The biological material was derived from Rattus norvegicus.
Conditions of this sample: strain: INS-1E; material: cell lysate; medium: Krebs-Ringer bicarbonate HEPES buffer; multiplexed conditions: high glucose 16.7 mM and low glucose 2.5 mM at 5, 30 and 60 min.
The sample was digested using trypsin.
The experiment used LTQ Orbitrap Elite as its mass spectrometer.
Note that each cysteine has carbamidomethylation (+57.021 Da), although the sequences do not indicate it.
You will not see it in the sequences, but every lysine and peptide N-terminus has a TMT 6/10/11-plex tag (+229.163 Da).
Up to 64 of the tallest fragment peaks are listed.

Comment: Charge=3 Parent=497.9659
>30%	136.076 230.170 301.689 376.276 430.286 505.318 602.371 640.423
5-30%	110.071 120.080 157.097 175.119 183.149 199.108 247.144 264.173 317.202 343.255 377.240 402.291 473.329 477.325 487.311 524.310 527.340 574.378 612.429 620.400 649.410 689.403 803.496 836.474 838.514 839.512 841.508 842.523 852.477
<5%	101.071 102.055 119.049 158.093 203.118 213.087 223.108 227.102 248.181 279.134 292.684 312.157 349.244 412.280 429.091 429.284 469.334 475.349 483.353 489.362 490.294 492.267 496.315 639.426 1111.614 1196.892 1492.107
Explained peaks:
136.076,immonium Y
430.286,b2
376.276,y1
230.170,whole tag
640.423,b4
602.371,y3
505.318,y2
301.689,y3^2+
317.202,b1
612.429,a4
689.403,y4
527.340,b3
402.291,a2
487.311,y2-H2O
199.108,int PE-CO
292.684,y3-H2O^2+
227.102,int PE
412.280,b2-H2O
102.055,immonium E
Possible identities:
#1 SLPIYSPEK	0.99
Modifications: only the fixed ones
Elemental formula: C64[13C]8H116N12[15N]2O19
Theoretical neutral mass: 1490.8750 Da
Precursor error: +0.6 ppm
Intensity explained: 70%
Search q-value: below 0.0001
Organism: Rattus norvegicus
Stretches of unproven order: none